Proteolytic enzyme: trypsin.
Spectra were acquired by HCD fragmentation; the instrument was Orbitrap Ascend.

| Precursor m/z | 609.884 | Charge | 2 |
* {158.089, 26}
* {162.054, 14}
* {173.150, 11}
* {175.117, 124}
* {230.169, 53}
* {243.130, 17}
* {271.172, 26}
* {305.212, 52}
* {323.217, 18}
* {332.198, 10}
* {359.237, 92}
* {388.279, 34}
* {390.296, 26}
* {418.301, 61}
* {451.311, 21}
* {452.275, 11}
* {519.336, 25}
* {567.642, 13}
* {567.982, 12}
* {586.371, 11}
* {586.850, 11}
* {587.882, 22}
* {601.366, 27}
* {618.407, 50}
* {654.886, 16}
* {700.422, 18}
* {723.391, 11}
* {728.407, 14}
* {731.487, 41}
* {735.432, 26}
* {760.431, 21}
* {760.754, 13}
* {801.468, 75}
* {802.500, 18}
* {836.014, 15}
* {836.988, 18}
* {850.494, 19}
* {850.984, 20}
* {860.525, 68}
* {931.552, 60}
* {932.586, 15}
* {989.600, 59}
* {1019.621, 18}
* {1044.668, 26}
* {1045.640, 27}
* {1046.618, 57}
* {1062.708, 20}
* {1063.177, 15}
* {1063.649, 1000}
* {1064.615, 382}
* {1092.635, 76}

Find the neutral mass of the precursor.
The expression (m/z − 1.00728) × 2 evaluates to 1217.753 Da.

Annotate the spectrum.
175.117 (y1+ +R); 359.237 (y3+ +AL); 601.366 (y5+ +LE); 700.422 (y6+ +V); 801.468 (y7+ +T); 418.301 (b1+ +(+304.21)-I); 519.336 (b2+ +T); 618.407 (b3+ +V); 731.487 (b4+ +L); 860.525 (b5+ +E); 931.552 (b6+ +A); 1044.668 (b7+ +L); 158.089 (y1-NH3+); 271.172 (y2-NH3+); 390.296 (a1+); 305.212 (intact tag)

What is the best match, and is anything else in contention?
#1 (+304.21)-ITVLEALR (0.99)